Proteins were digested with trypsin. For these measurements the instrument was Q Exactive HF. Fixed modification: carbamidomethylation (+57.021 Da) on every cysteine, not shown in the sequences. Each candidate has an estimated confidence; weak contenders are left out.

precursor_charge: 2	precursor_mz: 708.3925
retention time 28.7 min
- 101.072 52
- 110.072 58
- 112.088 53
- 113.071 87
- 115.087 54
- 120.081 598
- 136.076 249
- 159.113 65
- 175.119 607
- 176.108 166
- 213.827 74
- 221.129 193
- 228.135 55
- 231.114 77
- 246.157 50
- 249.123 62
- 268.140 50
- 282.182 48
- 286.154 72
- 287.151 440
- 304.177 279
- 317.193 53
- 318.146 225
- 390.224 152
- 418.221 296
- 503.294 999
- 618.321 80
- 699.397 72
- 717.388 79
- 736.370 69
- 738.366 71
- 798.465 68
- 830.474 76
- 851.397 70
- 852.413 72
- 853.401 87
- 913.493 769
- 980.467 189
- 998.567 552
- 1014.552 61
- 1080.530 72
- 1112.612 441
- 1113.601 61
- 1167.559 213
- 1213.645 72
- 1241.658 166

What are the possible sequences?
FRNPALVDTVQR 0.99

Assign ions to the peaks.
175.119 [y1], 503.294 [y4], 618.321 [y5], 717.388 [y6], 830.474 [y7], 998.567 [y9], 1112.612 [y10], 304.177 [b2], 418.221 [b3], 699.397 [b6], 798.465 [b7], 913.493 [b8], 1014.552 [b9], 1113.601 [b10], 1241.658 [b11], 286.154 [y2-NH3], 287.151 [b2-NH3], 390.224 [a3], 228.135 [internal VQ], 282.182 [internal PAL], 101.072 [imm(Q)], 112.088 [imm(R-NH3)], 120.081 [imm(F)]

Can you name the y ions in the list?
y1, y4, y5, y6, y7, y9 and y10.